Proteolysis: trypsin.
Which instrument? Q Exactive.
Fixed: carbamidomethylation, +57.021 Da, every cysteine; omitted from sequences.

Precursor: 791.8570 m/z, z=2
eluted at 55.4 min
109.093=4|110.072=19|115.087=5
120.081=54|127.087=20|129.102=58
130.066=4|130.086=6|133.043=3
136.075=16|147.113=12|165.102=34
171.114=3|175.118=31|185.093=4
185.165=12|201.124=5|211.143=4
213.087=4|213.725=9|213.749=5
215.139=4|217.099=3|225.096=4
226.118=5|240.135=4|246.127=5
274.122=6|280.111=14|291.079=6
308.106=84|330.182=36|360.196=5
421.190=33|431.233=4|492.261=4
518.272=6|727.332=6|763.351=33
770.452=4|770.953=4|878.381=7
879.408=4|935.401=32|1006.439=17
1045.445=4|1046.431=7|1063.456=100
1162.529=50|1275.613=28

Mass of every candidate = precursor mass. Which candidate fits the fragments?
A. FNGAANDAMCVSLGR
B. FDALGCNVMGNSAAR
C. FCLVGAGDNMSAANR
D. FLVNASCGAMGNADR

Result: C, FCLVGAGDNMSAANR. b and y ion matches: 1 for A, 2 for B, 13 for C and 1 for D.

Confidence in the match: firm, 99%
Assigned peaks: y1 = 175.118; y3 = 360.196; y4 = 431.233; y5 = 518.272; y7 = 763.351; y8 = 878.381; y9 = 935.401; y10 = 1006.439; y11 = 1063.456; y12 = 1162.529; y13 = 1275.613; b2 = 308.106; b3 = 421.190; y11-H2O = 1045.445; y11-NH3 = 1046.431; a2 = 280.111; internal CL-CO = 246.127; internal CL = 274.122; imm. F = 120.081; imm. C(cam) = 133.043